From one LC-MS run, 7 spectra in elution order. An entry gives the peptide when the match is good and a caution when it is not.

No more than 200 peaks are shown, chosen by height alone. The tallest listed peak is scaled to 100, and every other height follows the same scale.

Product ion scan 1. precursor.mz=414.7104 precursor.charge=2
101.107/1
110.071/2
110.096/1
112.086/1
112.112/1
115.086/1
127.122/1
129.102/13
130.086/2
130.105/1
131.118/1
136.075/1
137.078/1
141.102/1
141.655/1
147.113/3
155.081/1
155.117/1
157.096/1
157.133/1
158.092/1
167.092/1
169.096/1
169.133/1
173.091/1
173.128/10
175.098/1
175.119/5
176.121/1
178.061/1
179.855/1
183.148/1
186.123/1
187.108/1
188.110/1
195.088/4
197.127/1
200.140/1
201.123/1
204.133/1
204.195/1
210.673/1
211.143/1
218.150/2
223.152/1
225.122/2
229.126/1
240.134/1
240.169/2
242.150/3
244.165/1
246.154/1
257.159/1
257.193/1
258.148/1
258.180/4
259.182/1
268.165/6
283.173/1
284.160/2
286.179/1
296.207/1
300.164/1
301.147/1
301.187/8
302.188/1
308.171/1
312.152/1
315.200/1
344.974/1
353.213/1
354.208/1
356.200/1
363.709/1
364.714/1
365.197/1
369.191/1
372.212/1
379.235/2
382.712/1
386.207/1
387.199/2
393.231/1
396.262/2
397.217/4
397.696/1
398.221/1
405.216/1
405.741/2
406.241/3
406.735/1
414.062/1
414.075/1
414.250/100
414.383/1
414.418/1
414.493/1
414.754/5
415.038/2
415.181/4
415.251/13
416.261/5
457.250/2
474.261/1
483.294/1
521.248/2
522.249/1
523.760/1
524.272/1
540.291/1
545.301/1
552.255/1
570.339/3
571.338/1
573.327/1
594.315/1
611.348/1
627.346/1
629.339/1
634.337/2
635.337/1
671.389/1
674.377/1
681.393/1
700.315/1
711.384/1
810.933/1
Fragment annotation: 110.071 = imm(H), 112.086 = imm(R-NH3), 158.092 = y1-NH3, 167.092 = a2, 175.119 = y1, 176.121 = y1 isotope, 195.088 = b2, 308.171 = b3, 382.712 = p-CH4SO(2+), 457.250 = y5-CH4SO, 521.248 = y5, 522.249 = y5 isotope, 570.339 = y6-CH4SO, 571.338 = y6-CH4SO isotope, 634.337 = y6, 635.337 = y6 isotope
Likeliest peptide: GHIAM[Oxidation]AGR [probable, 90%]
Share of listed intensity explained: 9% | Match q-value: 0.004 | Source protein: DUF3313 domain-containing protein (Amuc_2147, B2UPS7)

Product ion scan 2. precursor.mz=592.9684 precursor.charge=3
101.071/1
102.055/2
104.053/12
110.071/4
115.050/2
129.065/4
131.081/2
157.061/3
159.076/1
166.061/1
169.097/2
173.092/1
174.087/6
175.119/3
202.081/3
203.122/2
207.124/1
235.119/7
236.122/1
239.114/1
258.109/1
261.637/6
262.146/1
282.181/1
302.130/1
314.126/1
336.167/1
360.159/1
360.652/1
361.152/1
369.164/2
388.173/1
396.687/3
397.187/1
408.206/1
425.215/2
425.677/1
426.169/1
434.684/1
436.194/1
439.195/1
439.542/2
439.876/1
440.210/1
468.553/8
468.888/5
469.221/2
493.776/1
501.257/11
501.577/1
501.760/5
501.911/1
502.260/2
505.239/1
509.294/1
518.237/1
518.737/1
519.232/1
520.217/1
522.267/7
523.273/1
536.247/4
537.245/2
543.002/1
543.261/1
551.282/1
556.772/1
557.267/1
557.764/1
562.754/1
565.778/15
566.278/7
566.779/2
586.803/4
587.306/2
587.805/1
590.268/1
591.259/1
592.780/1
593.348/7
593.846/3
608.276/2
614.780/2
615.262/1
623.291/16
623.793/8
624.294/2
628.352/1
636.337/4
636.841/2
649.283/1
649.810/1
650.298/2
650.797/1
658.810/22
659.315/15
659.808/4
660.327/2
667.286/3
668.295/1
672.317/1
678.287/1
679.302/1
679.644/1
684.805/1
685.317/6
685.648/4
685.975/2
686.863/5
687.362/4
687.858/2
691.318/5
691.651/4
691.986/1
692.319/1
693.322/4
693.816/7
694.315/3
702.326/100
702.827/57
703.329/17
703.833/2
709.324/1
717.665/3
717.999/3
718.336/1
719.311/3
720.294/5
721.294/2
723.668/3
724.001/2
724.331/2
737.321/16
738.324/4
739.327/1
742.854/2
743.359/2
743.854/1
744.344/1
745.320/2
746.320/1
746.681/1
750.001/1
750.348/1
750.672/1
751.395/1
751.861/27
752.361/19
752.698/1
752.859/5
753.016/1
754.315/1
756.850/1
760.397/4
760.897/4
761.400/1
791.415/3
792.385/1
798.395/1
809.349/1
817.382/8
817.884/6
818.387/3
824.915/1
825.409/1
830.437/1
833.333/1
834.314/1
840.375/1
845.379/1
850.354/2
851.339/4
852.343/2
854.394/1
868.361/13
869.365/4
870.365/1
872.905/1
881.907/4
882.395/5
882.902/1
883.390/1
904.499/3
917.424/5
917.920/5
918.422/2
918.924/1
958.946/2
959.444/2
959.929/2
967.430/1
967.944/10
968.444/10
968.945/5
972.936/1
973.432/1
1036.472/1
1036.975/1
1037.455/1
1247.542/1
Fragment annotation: 101.071 = a2, 102.055 = imm(E), 129.065 = b2, 175.119 = y1, 258.109 = b3, 262.146 = y2, 493.776 = y9(2+), 551.282 = y10(2+), 586.803 = y11(2+), 587.306 = y11(2+) isotope, 587.805 = y11(2+) 2nd isotope, 636.337 = y12(2+), 636.841 = y12(2+) isotope, 686.863 = y13(2+), 687.362 = y13(2+) isotope, 687.858 = y13(2+) 2nd isotope, 751.395 = y14-H2O(2+), 760.397 = y14(2+), 760.897 = y14(2+) isotope, 761.400 = y14(2+) 2nd isotope, 824.915 = y15(2+), 830.437 = y8
Likeliest peptide: GAEFTVADRPVAETASR [probable, 90%]
Share of listed intensity explained: 7% | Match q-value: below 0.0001 | Source protein: FAD dependent oxidoreductase (Amuc_0786, B2UQ85)
Probable co-eluting peptide: NSPHTAEMVSADEWRHPYSR, 4+, precursor 593.27. Ions: 202.081 = b2, 425.215 = y3, 436.194 = b4, 522.267 = y4, 537.245 = b5, 608.276 = b6, 737.321 = b7, 868.361 = b8, 967.430 = b9

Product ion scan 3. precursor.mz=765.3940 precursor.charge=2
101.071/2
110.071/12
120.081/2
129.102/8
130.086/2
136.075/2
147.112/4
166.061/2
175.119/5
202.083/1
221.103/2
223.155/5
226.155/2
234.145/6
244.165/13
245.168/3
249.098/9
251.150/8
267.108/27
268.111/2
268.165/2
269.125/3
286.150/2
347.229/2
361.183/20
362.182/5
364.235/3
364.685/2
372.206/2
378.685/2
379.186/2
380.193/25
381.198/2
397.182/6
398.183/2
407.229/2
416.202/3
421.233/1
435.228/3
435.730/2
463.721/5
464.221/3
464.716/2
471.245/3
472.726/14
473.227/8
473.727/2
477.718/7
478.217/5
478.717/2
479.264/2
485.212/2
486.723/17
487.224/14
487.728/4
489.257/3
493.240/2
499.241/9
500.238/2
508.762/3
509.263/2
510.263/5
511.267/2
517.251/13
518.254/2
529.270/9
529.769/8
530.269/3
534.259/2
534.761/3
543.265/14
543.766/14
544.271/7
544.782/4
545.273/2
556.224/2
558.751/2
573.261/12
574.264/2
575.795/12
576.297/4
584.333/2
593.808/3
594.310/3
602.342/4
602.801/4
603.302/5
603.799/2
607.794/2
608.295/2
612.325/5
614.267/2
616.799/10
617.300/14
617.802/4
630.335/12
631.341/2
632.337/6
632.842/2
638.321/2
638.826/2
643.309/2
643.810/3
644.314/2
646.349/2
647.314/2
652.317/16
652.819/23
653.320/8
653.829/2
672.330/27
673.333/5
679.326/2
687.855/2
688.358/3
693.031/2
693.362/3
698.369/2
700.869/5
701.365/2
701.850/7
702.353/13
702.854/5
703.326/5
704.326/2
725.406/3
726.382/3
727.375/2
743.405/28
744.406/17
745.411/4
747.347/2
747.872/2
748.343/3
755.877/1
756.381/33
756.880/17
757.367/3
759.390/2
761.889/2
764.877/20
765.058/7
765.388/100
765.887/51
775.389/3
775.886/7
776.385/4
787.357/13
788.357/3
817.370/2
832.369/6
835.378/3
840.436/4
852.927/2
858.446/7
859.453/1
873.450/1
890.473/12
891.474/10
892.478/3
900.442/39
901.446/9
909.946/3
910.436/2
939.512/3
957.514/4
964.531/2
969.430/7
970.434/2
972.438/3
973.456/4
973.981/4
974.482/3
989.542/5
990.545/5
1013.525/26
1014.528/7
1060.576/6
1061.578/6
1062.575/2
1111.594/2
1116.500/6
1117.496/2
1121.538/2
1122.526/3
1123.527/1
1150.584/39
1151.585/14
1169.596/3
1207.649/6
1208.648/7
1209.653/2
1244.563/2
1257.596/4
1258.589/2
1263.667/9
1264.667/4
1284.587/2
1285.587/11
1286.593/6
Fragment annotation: 110.071 = imm(H), 175.119 = y1, 223.155 = int. HI-CO, 249.098 = b2-H2O, 251.150 = int. HI, 267.108 = b2, 268.111 = b2 isotope, 286.150 = y2-H2O, 361.183 = y3, 362.182 = y3 isotope, 364.235 = int. IHI, 380.193 = b3, 381.198 = b3 isotope, 479.264 = b8(2+), 489.257 = a4, 499.241 = b4-H2O, 517.251 = b4, 518.254 = b4 isotope, 573.261 = y5, 574.264 = y5 isotope, 575.795 = y10(2+), 576.297 = y10(2+) isotope, 602.342 = a5, 612.325 = b5-H2O, 630.335 = b5, 631.341 = b5 isotope, 632.337 = y11(2+), 632.842 = y11(2+) isotope, 672.330 = y6, 673.333 = y6 isotope, 700.869 = y12(2+), 701.365 = y12(2+) isotope, 725.406 = b6-H2O, 756.381 = p-H2O(2+), 756.880 = p-H2O(2+) isotope, 765.388 = p(2+), 765.887 = p(2+) isotope, 787.357 = y7, 788.357 = y7 isotope, 840.436 = b7-H2O, 858.446 = b7, 859.453 = b7 isotope, 900.442 = y8, 901.446 = y8 isotope, 939.512 = b8-H2O, 957.514 = b8, 1013.525 = y9, 1014.528 = y9 isotope, 1150.584 = y10, 1151.585 = y10 isotope, 1169.596 = b10, 1263.667 = y11, 1264.667 = y11 isotope
Likeliest peptide: EHIHILDVPDGER [possible, 45%]; else EHIHLLDVPDGER [possible, 45%]
Mass alone cannot separate the I and L versions.
Probable co-eluting peptide: TDHRHTSHLFAVFPGNQISK, 3+, precursor 764.73. Ions: 147.112 = y1, 234.145 = y2, 347.229 = y3, 646.349 = y6, 743.405 = y7, 748.343 = b6, 835.378 = b7, 890.473 = y8, 972.438 = b8, 989.542 = y9, 1060.576 = y10, 1207.649 = y11

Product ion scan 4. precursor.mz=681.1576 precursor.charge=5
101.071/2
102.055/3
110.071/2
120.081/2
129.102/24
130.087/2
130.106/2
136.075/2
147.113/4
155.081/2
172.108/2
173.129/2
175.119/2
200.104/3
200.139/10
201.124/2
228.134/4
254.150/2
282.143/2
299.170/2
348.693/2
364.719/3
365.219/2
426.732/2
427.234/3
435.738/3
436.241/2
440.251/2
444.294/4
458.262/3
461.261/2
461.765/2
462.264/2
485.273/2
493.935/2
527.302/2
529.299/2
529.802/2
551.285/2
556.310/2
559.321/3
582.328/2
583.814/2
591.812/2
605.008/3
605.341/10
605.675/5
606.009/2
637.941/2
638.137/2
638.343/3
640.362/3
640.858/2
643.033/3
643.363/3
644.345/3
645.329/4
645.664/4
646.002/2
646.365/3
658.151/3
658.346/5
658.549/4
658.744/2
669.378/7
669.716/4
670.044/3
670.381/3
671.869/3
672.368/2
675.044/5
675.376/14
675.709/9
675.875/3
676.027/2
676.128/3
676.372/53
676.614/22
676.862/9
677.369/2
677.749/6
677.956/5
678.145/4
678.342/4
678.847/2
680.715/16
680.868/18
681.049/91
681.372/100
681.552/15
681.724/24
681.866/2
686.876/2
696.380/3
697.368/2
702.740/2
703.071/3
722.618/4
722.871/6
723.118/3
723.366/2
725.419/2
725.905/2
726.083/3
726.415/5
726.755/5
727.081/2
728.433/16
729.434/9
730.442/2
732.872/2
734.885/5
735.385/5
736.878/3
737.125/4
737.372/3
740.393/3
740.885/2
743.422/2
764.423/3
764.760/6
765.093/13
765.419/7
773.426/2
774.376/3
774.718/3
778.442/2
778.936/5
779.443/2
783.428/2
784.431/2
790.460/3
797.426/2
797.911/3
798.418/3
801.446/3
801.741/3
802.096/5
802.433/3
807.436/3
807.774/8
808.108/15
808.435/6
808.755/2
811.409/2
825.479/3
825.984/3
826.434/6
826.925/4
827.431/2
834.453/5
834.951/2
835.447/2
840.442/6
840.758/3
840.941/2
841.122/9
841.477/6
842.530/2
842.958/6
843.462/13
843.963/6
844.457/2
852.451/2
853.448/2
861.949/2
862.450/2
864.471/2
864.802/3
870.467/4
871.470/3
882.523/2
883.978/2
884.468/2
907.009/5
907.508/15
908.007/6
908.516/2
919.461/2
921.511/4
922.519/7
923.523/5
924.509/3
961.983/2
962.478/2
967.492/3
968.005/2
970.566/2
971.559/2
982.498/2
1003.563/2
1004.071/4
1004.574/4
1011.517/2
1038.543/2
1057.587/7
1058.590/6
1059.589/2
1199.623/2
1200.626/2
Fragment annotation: 102.055 = imm(E), 110.071 = imm(H), 175.119 = y1, 348.693 = y6(2+), 427.234 = y11(3+), 440.251 = b4-H2O, 444.294 = y4, 458.262 = b4, 493.935 = y13(3+), 551.285 = y15(3+), 559.321 = y5, 583.814 = y10(2+), 637.941 = y29(5+), 638.137 = y29(5+) isotope, 638.343 = y29(5+) 2nd isotope, 640.362 = y11(2+), 640.858 = y11(2+) isotope, 645.329 = y18(3+), 645.664 = y18(3+) isotope, 646.002 = y18(3+) 2nd isotope, 658.151 = y30(5+), 658.346 = y30(5+) isotope, 658.549 = y30(5+) 2nd isotope, 658.744 = y30(5+) 3rd isotope, 677.749 = p-NH3(5+), 677.956 = p-NH3(5+) isotope, 678.342 = b12(2+), 678.847 = b12(2+) isotope, 696.380 = y6, 734.885 = b13(2+), 735.385 = b13(2+) isotope, 740.393 = y13(2+), 797.911 = y14(2+), 798.418 = y14(2+) isotope, 811.409 = y7, 826.434 = y15(2+), 840.442 = b15(2+), 840.941 = b15(2+) isotope, 861.949 = y16(2+), 862.450 = y16(2+) isotope, 961.983 = b18(2+), 962.478 = b18(2+) isotope, 967.492 = y18(2+), 1038.543 = y9
Likeliest peptide: DTKLGPEEITRDIPNAGDEALKNLDHDGVIR [probable, 90%]
Share of listed intensity explained: 13% | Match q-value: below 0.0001 | Source protein: DNA-directed RNA polymerase subunit beta (rpoB, B2UQY2)
Probable co-eluting peptide: NLKEALNSLSELPKEVQK, 3+, precursor 680.72. Ions: 147.113 = y1, 228.134 = b2, 485.273 = b4, 556.310 = b5, 728.433 = y6, 870.467 = b8, 1057.587 = y9, 1199.623 = b11

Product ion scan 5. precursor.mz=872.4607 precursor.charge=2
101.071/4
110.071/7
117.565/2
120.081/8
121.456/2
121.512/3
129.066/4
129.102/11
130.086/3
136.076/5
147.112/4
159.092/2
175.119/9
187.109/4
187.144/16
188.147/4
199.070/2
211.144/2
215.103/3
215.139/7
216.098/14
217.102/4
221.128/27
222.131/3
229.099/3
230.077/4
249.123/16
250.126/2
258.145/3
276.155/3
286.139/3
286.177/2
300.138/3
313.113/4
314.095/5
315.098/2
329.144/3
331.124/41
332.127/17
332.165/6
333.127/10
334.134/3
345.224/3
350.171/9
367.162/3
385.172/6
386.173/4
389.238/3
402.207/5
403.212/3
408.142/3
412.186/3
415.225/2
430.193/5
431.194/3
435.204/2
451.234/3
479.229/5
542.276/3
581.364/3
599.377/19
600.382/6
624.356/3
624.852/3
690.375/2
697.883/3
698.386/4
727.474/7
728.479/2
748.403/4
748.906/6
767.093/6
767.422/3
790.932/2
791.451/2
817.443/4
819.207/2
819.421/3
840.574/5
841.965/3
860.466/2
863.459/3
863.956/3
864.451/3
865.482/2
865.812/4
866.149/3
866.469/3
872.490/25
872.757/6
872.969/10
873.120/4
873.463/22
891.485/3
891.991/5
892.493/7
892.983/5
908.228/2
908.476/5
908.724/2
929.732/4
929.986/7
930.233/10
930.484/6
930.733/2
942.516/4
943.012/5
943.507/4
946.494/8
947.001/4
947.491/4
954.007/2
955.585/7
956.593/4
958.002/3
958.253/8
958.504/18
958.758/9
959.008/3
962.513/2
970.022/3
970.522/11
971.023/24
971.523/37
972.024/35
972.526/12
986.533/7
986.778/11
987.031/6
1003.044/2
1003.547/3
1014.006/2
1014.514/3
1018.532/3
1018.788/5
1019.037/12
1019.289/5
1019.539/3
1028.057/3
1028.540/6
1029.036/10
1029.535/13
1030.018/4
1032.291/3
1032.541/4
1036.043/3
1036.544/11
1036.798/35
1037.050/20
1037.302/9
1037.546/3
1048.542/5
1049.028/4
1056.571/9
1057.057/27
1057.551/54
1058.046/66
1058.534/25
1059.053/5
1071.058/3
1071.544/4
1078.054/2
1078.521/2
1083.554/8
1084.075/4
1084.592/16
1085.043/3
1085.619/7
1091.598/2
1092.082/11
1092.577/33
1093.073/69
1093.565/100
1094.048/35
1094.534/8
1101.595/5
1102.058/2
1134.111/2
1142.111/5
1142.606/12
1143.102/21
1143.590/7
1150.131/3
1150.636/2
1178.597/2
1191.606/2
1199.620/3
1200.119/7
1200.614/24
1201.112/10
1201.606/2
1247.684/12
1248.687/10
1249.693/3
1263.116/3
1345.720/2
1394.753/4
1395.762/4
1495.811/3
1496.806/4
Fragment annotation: 120.081 = imm(F), 129.102 = y1-H2O, 130.086 = y1-NH3, 136.076 = imm(Y), 147.112 = y1, 221.128 = a2, 222.131 = a2 isotope, 249.123 = b2, 250.126 = b2 isotope, 258.145 = y2-H2O, 276.155 = y2, 332.165 = b3-H2O, 350.171 = b3, 389.238 = y3, 479.229 = b4-H2O, 581.364 = y5-H2O, 599.377 = y5, 600.382 = y5 isotope, 624.356 = y10(2+), 624.852 = y10(2+) isotope, 697.883 = y11(2+), 698.386 = y11(2+) isotope, 727.474 = y6, 728.479 = y6 isotope, 748.403 = y12(2+), 748.906 = y12(2+) isotope, 863.459 = p-H2O(2+), 863.956 = p-H2O(2+) isotope, 864.451 = p-H2O(2+) 2nd isotope, 955.585 = y8, 956.593 = y8 isotope, 1247.684 = y10, 1248.687 = y10 isotope, 1249.693 = y10 2nd isotope, 1394.753 = y11, 1395.762 = y11 isotope, 1495.811 = y12, 1496.806 = y12 isotope
Likeliest peptide: TFTFYEDIKPLLEK [probable, 90%]
Share of listed intensity explained: 14% | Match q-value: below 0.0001 | Source protein: Multifunctional fusion protein (lpxC, B2UNL5)

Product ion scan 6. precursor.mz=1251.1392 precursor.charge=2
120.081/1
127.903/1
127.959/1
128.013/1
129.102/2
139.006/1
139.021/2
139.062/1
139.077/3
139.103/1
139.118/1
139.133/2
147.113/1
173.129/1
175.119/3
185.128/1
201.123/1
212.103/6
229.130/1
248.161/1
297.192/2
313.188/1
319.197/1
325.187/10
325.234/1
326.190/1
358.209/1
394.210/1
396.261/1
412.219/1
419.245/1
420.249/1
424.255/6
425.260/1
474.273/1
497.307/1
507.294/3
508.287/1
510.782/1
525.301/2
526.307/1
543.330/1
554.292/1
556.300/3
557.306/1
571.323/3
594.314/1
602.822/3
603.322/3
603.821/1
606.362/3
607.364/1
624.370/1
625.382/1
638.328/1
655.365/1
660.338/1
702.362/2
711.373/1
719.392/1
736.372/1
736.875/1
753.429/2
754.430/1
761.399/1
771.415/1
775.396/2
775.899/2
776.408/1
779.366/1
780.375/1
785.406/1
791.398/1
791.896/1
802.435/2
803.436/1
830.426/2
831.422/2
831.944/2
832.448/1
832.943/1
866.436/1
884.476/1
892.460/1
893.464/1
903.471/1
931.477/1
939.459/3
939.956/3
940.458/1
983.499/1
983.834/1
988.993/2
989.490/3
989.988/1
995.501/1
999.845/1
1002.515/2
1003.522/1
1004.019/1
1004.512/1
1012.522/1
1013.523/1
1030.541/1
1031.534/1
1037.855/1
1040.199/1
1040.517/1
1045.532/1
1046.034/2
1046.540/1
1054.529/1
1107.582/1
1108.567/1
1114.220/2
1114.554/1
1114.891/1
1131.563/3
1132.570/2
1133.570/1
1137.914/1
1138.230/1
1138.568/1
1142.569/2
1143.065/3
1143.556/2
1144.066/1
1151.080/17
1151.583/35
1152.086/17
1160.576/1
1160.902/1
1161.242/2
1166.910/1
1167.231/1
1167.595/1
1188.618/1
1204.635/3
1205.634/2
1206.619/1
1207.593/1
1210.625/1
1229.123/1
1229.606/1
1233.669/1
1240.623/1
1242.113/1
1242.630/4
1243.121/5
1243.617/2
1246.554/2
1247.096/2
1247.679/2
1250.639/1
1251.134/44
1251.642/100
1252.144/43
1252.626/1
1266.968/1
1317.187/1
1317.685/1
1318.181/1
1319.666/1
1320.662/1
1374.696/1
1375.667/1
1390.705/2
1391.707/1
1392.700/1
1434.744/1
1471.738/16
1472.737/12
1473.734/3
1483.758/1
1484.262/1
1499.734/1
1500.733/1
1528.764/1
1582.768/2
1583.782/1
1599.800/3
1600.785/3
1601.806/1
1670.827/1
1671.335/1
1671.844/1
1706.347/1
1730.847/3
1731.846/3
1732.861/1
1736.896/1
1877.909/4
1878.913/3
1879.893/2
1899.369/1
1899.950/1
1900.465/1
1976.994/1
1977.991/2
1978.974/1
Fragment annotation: 120.081 = imm(F), 173.129 = a2, 175.119 = y1, 201.123 = b2, 212.103 = int. PN, 325.187 = int. IPN, 326.190 = int. IPN isotope, 394.210 = b4-H2O, 412.219 = b4, 419.245 = y3, 420.249 = y3 isotope, 424.255 = int. PNIV, 425.260 = int. PNIV isotope, 474.273 = int. NIVF, 497.307 = a5, 507.294 = b5-H2O, 525.301 = b5, 526.307 = b5 isotope, 556.300 = y4, 557.306 = y4 isotope, 571.323 = int. PNIVF, 606.362 = b6-H2O, 607.364 = b6-H2O isotope, 624.370 = b6, 655.365 = y5, 702.362 = int. PNIVFM, 736.372 = y12(2+), 736.875 = y12(2+) isotope, 753.429 = b7-H2O, 754.430 = b7-H2O isotope, 785.406 = y6-NH3, 791.398 = y13-H2O(2+), 791.896 = y13-NH3(2+), 802.435 = y6, 803.436 = y6 isotope, 884.476 = b8-H2O, 931.477 = y7, 939.459 = y15(2+), 939.956 = y15(2+) isotope, 940.458 = y15(2+) 2nd isotope, 988.993 = y16(2+), 989.490 = y16(2+) isotope, 989.988 = y16(2+) 2nd isotope, 1002.515 = y8, 1003.522 = y8 isotope, 1012.522 = b9-H2O, 1013.523 = b9-H2O isotope, 1030.541 = b9, 1045.532 = y17(2+), 1046.034 = y17(2+) isotope, 1046.540 = y17(2+) 2nd isotope, 1114.554 = y9-NH3, 1131.563 = y9, 1132.570 = y9 isotope, 1133.570 = y9 2nd isotope, 1142.569 = y19-NH3(2+), 1143.065 = y19-NH3(2+) isotope, 1151.080 = y19(2+), 1151.583 = y19(2+) isotope, 1152.086 = y19(2+) 2nd isotope, 1242.113 = p-H2O(2+), 1242.630 = p-NH3(2+), 1243.121 = p-NH3(2+) isotope, 1243.617 = p-NH3(2+) 2nd isotope, 1251.134 = p(2+), 1251.642 = p(2+) isotope, 1252.144 = p(2+) 2nd isotope, 1374.696 = y11, 1471.738 = y12, 1472.737 = y12 isotope, 1473.734 = y12 2nd isotope, 1499.734 = b13, 1500.733 = b13 isotope, 1582.768 = y13-NH3, 1583.782 = y13-NH3 isotope, 1599.800 = y13, 1730.847 = y14, 1731.846 = y14 isotope, 1732.861 = y14 2nd isotope, 1877.909 = y15, 1878.913 = y15 isotope, 1976.994 = y16, 1977.991 = y16 isotope
Likeliest peptide: SIPNIVFMQPKDEAEFVHMLR [confident, 99%]
Share of listed intensity explained: 78% | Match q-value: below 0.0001 | Source protein: 1-deoxy-D-xylulose-5-phosphate synthase (dxs, B2UMV1)

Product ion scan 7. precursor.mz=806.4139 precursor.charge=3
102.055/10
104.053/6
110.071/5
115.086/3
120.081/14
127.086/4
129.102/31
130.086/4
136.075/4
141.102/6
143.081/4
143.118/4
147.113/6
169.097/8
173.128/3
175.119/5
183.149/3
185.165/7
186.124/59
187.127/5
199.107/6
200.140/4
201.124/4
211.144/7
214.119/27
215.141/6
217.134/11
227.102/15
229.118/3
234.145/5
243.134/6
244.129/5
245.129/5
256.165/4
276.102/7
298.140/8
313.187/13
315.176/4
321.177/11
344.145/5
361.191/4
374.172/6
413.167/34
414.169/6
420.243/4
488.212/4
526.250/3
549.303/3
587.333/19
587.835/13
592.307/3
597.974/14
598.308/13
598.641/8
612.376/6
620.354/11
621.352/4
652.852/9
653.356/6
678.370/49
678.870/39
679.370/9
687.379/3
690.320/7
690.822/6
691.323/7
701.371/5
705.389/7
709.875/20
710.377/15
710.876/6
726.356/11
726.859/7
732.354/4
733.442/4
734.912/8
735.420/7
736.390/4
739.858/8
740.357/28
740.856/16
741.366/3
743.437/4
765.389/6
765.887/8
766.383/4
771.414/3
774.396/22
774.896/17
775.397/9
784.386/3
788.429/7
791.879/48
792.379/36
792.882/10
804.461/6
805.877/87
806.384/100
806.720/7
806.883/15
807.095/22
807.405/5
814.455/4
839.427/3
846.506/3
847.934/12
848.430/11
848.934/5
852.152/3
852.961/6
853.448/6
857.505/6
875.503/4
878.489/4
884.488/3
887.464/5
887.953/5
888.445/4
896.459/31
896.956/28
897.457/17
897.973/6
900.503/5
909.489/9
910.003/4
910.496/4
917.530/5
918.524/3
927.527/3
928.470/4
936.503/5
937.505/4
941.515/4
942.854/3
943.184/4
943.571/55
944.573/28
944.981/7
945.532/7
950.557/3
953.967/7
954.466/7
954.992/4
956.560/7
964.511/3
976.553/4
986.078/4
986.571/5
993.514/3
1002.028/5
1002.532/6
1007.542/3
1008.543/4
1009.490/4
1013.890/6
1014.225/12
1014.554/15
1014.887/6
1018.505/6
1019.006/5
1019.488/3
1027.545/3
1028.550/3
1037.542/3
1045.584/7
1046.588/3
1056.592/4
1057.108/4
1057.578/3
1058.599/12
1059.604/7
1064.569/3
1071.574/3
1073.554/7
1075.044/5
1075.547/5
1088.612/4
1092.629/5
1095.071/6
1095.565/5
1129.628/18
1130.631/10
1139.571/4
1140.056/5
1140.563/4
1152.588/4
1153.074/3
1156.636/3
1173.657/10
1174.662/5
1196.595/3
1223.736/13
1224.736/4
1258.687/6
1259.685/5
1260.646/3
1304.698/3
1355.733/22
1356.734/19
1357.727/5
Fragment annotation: 102.055 = imm(E), 104.053 = imm(M), 129.102 = y1-H2O, 130.086 = y1-NH3, 147.113 = y1, 201.124 = a2, 229.118 = b2, 315.176 = y5-NH3(2+), 344.145 = b3, 678.370 = y12-H2O(2+), 678.870 = y12-H2O(2+) isotope, 679.370 = y12-H2O(2+) 2nd isotope, 687.379 = y12(2+), 788.429 = y14(2+), 852.961 = y15(2+), 909.489 = y16(2+), 936.503 = y17-NH3(2+), 993.514 = y18-NH3(2+), 1002.028 = y18(2+), 1002.532 = y18(2+) isotope, 1037.542 = y19(2+), 1095.071 = y20(2+), 1095.565 = y20(2+) isotope, 1152.588 = y21(2+), 1355.733 = y12-H2O, 1356.734 = y12-H2O isotope, 1357.727 = y12-H2O 2nd isotope
Likeliest peptide: LDDANALEAMNGVKDTLEKLEK [probable, 90%]
Share of listed intensity explained: 15% | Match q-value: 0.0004 | Source protein: Transporter, hydrophobe/amphiphile efflux-1 (HAE1) family (Amuc_2030, B2UP69)

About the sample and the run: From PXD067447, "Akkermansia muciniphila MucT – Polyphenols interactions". Biological source: Akkermansia muciniphila ATCC BAA-835. Sample conditions: strain: MucT (ATCC BAA-835); material: cells; medium: basal medium; treatment: vehicle control; time: 21 h. The proteins had been digested by trypsin. Precursors were fragmented using HCD; instrument: Orbitrap Exploris 480.